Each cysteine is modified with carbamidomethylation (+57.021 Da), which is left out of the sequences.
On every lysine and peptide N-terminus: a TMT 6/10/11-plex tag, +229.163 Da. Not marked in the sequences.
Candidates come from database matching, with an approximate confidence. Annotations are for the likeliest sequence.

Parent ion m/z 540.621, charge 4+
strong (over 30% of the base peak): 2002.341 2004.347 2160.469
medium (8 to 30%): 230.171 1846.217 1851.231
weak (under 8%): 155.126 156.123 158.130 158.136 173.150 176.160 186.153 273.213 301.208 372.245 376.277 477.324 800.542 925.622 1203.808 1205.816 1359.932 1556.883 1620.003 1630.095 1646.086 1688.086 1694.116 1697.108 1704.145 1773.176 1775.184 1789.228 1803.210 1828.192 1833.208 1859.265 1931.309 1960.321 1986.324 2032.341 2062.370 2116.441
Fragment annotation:
cleaved tag	230.171
a1	273.213
b1	301.208
b2	372.245
y1	376.277
y2	477.324
b4	800.542
y6	1359.932
y9	1859.265
Ranked matches:
#1 AAAKPKKATK (good)
Mods: only the fixed ones | Molecular formula: C85[13C]20H184N19[15N]5O22 | Calculated mass: 2158.4540 Da | Protein match: Histone H1.5 (H1-5, P16401) | Residues: 179-188 | Protein's organism: Homo sapiens | Order not fixed by the main ion series: A3-K4, P5-A8

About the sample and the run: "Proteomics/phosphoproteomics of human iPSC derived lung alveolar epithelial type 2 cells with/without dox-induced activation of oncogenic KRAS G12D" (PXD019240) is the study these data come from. The origin of the sample is Homo sapiens. Recorded for this sample: strain: iPSC line with NKX2-1 GFP and SFTPC tdTomato reporters; material: iPSC-derived alveolar epithelial type 2 cells; genotype: doxycycline-inducible KRAS G12D in AAVS1; extract: whole proteome; tmt mix: doxycycline vs vehicle. Digest: trypsin. Source instrument: Q Exactive HF-X. Fragments with a clear isotope pattern were recalculated as singly charged ions.